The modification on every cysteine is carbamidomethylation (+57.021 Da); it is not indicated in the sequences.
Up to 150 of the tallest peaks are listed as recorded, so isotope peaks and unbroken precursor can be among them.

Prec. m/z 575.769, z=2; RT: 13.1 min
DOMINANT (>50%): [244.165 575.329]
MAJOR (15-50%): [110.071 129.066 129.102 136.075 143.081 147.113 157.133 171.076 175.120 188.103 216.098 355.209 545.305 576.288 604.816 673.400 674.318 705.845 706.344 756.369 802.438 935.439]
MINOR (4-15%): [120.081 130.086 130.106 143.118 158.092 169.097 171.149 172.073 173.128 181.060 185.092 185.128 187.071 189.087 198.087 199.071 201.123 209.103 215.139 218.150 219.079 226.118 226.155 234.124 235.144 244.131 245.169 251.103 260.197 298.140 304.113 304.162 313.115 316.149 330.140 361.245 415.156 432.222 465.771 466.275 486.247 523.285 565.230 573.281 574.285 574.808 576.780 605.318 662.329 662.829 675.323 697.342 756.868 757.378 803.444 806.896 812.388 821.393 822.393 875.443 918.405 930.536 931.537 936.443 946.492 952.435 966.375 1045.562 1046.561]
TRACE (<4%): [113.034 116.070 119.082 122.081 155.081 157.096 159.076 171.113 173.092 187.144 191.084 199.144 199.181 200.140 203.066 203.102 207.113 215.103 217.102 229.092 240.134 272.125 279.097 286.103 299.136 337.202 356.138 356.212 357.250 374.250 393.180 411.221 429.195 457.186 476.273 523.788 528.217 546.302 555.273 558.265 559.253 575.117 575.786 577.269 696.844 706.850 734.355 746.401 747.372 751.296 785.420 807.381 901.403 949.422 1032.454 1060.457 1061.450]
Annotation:
mz,ion
216.098,b2
129.102,y1-H2O
147.113,y1
188.103,a2
110.071,immonium H
355.209,y3
935.439,y8
821.393,y7
199.071,b2-NH3
120.081,immonium F
573.281,y5
218.150,y2
130.086,y1-NH3
198.087,b2-H2O
936.443,y8 13C
822.393,y7 13C
918.405,y8-NH3
201.123,y2-NH3
313.115,b3-NH3
486.247,y4
330.140,b3
130.106,y1-H2O 13C
574.285,y5 13C
457.186,internal TSMH
555.273,y5-H2O
356.212,y3 13C
356.138,internal SMH
217.102,b2 13C
200.140,y2-H2O
1032.454,y9-NH3
Best hit: TNNFTSMHAK - very strong
Monoisotopic mass: 1149.5237 Da | Matched intensity: 27% | Backbone bonds with an ion: 7 of 9 | Stretches of unproven order: T1-N2, F4-T5
Probable second peptide in the scan: NTTSDYDKEKLQER/3 at m/z 576.28, with y1 175.120, y2 304.162, y3 432.222, y4 545.305, y5 673.400, y6 802.438, y7 930.536, y8 1045.562

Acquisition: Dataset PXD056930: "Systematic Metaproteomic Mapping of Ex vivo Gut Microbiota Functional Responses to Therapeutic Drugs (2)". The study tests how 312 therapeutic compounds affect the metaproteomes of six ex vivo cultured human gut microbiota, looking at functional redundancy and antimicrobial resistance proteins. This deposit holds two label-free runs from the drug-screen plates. Sample details: organism: human gut metagenome; material: feces (ex vivo cultured gut microbiota). Proteins were proteolysed with trypsin. Measured on Orbitrap Exploris 480 (HCD).